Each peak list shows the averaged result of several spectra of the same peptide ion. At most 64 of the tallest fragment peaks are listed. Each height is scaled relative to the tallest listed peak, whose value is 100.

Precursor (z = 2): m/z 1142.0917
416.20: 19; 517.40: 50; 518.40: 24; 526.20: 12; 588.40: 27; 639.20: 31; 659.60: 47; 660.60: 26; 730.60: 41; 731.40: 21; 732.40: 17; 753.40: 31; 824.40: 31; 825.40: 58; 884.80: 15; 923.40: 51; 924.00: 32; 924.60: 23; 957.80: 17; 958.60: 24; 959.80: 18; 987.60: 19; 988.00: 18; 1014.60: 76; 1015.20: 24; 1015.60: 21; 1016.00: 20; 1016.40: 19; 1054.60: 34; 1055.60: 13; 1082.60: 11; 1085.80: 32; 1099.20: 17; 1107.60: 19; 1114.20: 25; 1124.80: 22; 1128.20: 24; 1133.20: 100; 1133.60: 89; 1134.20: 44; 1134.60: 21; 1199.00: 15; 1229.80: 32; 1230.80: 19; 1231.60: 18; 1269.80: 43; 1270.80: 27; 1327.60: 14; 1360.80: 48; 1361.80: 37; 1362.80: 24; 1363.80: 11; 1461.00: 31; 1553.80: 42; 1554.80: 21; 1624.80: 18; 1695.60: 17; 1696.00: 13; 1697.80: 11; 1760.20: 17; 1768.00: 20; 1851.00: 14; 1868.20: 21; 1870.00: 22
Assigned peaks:
y(4)+ 416.20
y(5)+ +T 517.40
y(6)+ +A 588.40
y(7)+ +A 659.60
y(8)+ +A 730.60
y(10)+ +NI 957.80
y(11)+ +G 1014.60
y(12)+ +A 1085.80
y(14)+ +SG 1229.80
y(15)+ +M 1360.80
b(5)+ 526.20
b(6)+ +L 639.20
b(8)+ +GG 753.40
b(9)+ +A 824.40
b(10)+ +V 923.40
b(11)+ +M 1054.60
b(14)+ +SGA 1269.80
b(17)+ +GNI 1553.80
b(18)+ +A 1624.80
b(19)+ +A 1696.00
b(21)-NH3+ 1851.00
b(21)+ or y(21)-H2O+ 1868.20
precursor-H2O++ 1133.20
y(5)+ iso1 518.40
y(7)+ iso1 660.60
y(8)+ iso1 731.40
b(11)+ iso1 1055.60
y(14)+ iso1 1230.80
b(14)+ iso1 1270.80
y(15)+ iso1 1361.80
b(17)+ iso1 1554.80
Assignment: E[-18.0106]QASQLGGAVMSGAGNIAAATGLVK
Estimated probability: 99%
Modified residues: cyclisation to pyroglutamate on E1
Monoisotopic mass: 2282.1689 Da
Bond coverage: 14 of 24
Stretches of unproven order: E1-Q5, S12-G13, N16-I17, G22-K25

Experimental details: Material from Danio rerio was analysed. Fragmentation was done with CID. The fragment scans are low resolution (about ±0.5 m/z).